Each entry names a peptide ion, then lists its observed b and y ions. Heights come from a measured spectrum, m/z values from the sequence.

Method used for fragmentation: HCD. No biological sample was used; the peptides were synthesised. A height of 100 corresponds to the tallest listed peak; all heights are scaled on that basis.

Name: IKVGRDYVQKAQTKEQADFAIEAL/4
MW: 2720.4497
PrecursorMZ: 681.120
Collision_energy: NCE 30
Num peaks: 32
132.102 88 y1
203.139 72 y2
242.186 7 b2
278.161 2 b7^3+
332.182 3 y3
466.272 2 b8^2+
530.301 10 b9^2+
594.348 10 b10^2+
629.867 14 b11^2+
648.694 9 b17^3+
663.371 2 y6
669.404 6 b6
687.036 13 b18^3+
693.896 12 b12^2+
736.059 26 b19^3+
744.420 10 b13^2+
759.738 100 b20^3+
778.398 4 y7
797.432 27 b21^3+
808.468 6 b14^2+
840.447 23 b22^3+
849.435 4 y8
872.989 10 b15^2+
931.536 8 b8
937.018 8 b16^2+
972.537 9 b17^2+
1030.050 13 b18^2+
1059.595 4 b9
1084.547 7 y19^2+
1103.584 8 b19^2+
1139.103 36 b20^2+
1195.645 4 b21^2+

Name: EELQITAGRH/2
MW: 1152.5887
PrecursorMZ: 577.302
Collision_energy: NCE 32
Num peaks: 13
156.077 12 y1
259.092 59 b2
369.199 18 y3
372.177 7 b3
391.717 5 y7^2+
440.236 29 y4
448.259 16 y8^2+
500.235 10 b4
541.284 100 y5
654.368 94 y6
782.427 57 y7
895.511 28 y8
998.527 5 b9

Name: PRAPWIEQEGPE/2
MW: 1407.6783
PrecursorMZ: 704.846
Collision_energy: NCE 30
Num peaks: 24
148.060 1 y1
245.113 100 y2
254.161 15 b2
302.135 49 y3
325.198 10 b3
361.211 2 b6^2+
422.251 2 b4
425.732 5 b7^2+
431.177 10 y4
489.761 4 b8^2+
554.283 4 b9^2+
559.236 6 y5
582.793 8 b10^2+
608.330 18 b5
631.320 4 b11^2+
688.278 4 y6
721.414 43 b6
801.362 1 y7
850.457 32 b7
978.516 24 b8
1084.495 2 y9
1107.558 43 b9
1155.532 2 y10
1164.580 46 b10

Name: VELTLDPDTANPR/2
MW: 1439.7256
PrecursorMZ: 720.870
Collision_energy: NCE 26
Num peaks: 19
229.118 41 b2
272.172 8 y2
342.202 16 b3
385.693 3 y7^2+
386.215 3 y3
443.207 1 y8^2+
443.250 30 b4
499.749 1 y9^2+
550.273 3 y10^2+
556.334 7 b5
558.299 7 y5
606.815 13 y11^2+
671.361 12 b6
673.326 3 y6
770.379 100 y7
885.406 58 y8
998.490 28 y9
1099.538 29 y10
1212.622 15 y11

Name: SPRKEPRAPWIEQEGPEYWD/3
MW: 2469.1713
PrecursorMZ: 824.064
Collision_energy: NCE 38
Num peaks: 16
134.045 4 y1
185.092 5 b2
320.124 24 y2
341.193 8 b3
461.764 3 b8^2+
469.288 7 b4
598.331 33 b5
603.331 15 b10^2+
659.873 13 b11^2+
724.394 40 b12^2+
788.423 28 b13^2+
852.944 38 b14^2+
881.455 58 b15^2+
929.982 8 b16^2+
994.503 100 b17^2+
1076.035 13 b18^2+

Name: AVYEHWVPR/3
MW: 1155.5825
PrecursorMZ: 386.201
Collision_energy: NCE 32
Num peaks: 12
171.113 11 b2
175.119 14 y1
272.172 37 y2
347.693 80 y5^2+
371.240 34 y3
412.214 7 y6^2+
493.746 19 y7^2+
543.280 4 y8^2+
557.319 100 y4
694.378 40 y5
823.421 13 y6
986.484 1 y7

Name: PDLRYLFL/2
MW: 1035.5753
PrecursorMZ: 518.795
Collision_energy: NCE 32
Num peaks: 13
132.102 36 y1
213.087 16 b2
279.170 46 y2
323.171 12 b5^2+
379.713 34 b6^2+
453.248 7 b7^2+
482.272 17 b4
645.336 25 b5
711.419 10 y5
758.420 100 b6
824.503 41 y6
905.488 46 b7
939.530 78 y7

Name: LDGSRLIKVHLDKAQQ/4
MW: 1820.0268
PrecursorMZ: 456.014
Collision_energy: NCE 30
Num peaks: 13
147.076 11 y1
229.118 4 b2
420.222 10 y7^2+
469.756 2 y8^2+
531.646 48 y14^3+
533.804 1 y9^2+
560.335 5 b10^2+
569.988 100 y15^3+
589.294 5 y5
642.357 2 b6
702.378 6 y6
724.938 1 y12^2+
839.437 3 y7

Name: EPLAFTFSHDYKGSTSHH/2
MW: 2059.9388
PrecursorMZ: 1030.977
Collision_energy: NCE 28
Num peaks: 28
156.077 19 y1
293.136 4 y2
340.187 3 b3
380.168 3 y3
411.224 6 b4
481.215 3 y4
558.292 3 b5
625.269 10 y6
628.276 2 y11^2+
659.340 4 b6
701.810 3 y12^2+
752.334 6 y13^2+
753.364 5 y7
806.408 4 b7
825.868 8 y14^2+
861.387 9 y15^2+
916.427 11 y8
917.929 4 y16^2+
953.442 27 b17^2+
966.455 14 y17^2+
1031.454 100 y9
1145.526 5 b10
1168.513 10 y10
1255.545 13 y11
1402.613 9 y12
1436.684 2 b12
1503.661 7 y13
1650.729 4 y14

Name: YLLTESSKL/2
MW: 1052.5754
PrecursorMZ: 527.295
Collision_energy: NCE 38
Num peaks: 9
132.102 23 y1
260.197 68 y2
277.155 100 b2
347.229 41 y3
434.261 65 y4
563.304 28 y5
664.351 87 y6
777.435 81 y7
890.519 17 y8

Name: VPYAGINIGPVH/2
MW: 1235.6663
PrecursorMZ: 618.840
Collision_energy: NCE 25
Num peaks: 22
156.077 24 y1
197.128 16 b2
352.198 7 y3
360.192 8 b3
409.219 15 y4
431.229 10 b4
488.250 2 b5
520.780 7 y10^2+
522.303 4 y5
569.306 100 y11^2+
601.334 4 b6
636.346 9 y6
715.377 1 b7
749.430 2 y7
806.452 12 y8
828.461 3 b8
877.489 12 y9
885.483 2 b9
982.536 1 b10
1040.552 13 y10
1081.604 5 b11
1137.605 2 y11

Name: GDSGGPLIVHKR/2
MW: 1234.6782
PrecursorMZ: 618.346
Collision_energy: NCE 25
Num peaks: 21
175.119 11 y1
303.214 7 y2
374.131 6 b5
431.785 19 y7^2+
440.273 16 y3
460.295 10 y8^2+
488.806 11 y9^2+
532.322 100 y10^2+
539.341 29 y4
584.267 5 b7
589.836 3 y11^2+
652.425 12 y5
697.352 8 b8
765.509 3 y6
796.420 5 b9
862.562 15 y7
919.584 4 y8
933.479 4 b10
976.605 4 y9
1061.574 8 b11
1063.637 2 y10

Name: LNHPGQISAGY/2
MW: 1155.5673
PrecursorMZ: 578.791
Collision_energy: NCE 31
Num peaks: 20
182.081 92 y1
228.134 7 b2
239.103 100 y2
310.140 13 y3
324.167 3 b6^2+
365.193 25 b3
380.709 1 b7^2+
397.172 7 y4
424.225 7 b8^2+
459.743 3 b9^2+
488.254 5 b10^2+
510.256 3 y5
519.267 3 b5
647.326 24 b6
760.410 23 b7
792.389 4 y8
847.442 16 b8
918.479 19 b9
975.501 19 b10
1043.490 1 y10